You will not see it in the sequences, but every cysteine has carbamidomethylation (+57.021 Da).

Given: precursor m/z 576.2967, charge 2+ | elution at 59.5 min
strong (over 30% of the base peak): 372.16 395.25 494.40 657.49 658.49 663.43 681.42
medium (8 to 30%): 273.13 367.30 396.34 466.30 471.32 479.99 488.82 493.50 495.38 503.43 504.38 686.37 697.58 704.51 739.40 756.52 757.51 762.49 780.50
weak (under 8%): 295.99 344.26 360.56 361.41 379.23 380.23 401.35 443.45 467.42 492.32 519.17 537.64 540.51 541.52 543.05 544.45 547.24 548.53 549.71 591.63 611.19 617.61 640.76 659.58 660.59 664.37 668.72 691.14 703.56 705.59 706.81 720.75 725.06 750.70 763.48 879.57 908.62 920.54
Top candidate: (fo)-FPVVNTAYGR
Certainty: 0.90
Lower-ranked matches: none found
Modifications: formylation on the N-terminus
Mass error: +1.5 ppm
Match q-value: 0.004
Order not shown by the fragments: N5-T6, G9-R10
Fragment ions: 395.25 [y3], 681.42 [y6], 372.16 [b3], 471.32 [b4], 780.50 [y7], 757.51 [b7], 466.30 [y4], 762.49 [y7-18], 488.82 [y9(2+)], 273.13 [b2], 739.40 [b7-18], 396.34 [y3 M+1], 479.99 [y9-18(2+)], 686.37 [b6], 920.54 [b8], 344.26 [a3], 467.42 [y4 M+1], 879.57 [y8]

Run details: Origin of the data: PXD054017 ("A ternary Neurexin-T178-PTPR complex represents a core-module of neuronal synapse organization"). Species in the dataset: Mus musculus and Rattus norvegicus. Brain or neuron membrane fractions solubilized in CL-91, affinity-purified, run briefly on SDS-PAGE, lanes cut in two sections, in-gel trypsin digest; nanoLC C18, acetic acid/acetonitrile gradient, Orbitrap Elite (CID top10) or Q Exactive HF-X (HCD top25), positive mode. Recorded for this sample: material: brain membrane fraction; treatment: affinity purification with anti-NLGN2; method: Orbitrap Elite, CID top10. Proteolysis: trypsin. Fragment masses are of low resolution, good to about 0.5 m/z.